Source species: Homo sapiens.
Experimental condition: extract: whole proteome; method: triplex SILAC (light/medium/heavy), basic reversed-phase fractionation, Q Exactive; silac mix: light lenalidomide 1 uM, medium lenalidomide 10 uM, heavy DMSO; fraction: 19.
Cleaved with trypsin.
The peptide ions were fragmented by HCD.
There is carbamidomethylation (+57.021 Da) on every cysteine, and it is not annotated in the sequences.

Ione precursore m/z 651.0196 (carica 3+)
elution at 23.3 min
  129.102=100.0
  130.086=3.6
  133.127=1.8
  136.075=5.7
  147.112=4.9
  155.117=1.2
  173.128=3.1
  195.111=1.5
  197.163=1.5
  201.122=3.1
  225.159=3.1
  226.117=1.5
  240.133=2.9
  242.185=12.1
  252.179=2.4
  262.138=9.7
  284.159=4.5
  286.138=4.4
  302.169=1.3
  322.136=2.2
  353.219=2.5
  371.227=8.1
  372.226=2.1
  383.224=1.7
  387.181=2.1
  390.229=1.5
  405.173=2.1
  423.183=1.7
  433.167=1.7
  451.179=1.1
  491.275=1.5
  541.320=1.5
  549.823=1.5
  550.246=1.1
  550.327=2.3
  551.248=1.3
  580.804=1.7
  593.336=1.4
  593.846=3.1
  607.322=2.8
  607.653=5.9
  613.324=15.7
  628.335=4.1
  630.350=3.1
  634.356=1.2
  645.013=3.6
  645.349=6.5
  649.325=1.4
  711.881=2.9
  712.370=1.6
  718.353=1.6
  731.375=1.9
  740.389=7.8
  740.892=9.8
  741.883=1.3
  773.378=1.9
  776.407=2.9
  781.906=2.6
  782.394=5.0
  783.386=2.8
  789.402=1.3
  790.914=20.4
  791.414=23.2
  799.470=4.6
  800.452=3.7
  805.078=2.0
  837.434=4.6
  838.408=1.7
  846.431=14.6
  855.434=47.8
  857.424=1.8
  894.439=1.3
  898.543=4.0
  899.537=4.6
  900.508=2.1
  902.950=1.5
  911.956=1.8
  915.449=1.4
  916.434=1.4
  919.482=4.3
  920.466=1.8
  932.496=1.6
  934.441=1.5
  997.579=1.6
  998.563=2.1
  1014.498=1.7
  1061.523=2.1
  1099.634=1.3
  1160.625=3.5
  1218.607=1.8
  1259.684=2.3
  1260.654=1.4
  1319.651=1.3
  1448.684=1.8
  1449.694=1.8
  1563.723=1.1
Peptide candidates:
1. LKETGYVVERPSTTKDK	99%
Molecular formula: C85H143N23O29
Monoisotopic mass: 1950.0422 Da
Precursor error: -2.7 ppm
Explained intensity: 73%
Backbone bonds with an ion: 12 of 16
Protein: Bcl-2-associated transcription factor 1 (BCLAF1, Q9NYF8)
Residues: 461-477
Species: Homo sapiens
Observed mass: 1950.037 Da
Marked peaks: 129.102 y1-H2O, 130.086 y1-NH3, 136.075 Y immonium, 147.112 y1, 225.159 b2-NH3, 242.185 b2, 262.138 y2, 286.138 int(PST), 322.136 int(TGY), 353.219 b3-H2O, 371.227 b3, 372.226 y3-H2O, 390.229 y3, 451.179 int(ETGY), 491.275 y4, 613.324 y16+++, 628.335 b11-NH3++, 630.350 y11++, 645.013 prec-H2O+++, 645.349 prec-NH3+++, 711.881 y12++, 731.375 y13-H2O++, 740.389 y13++, 740.892 y13++ isotope, 776.407 y7, 781.906 y14-H2O++, 782.394 y14-NH3++, 790.914 y14++, 791.414 y14++ isotope, 846.431 y15-H2O++, 855.434 y15++, 919.482 y16++, 1160.625 y10, 1259.684 y11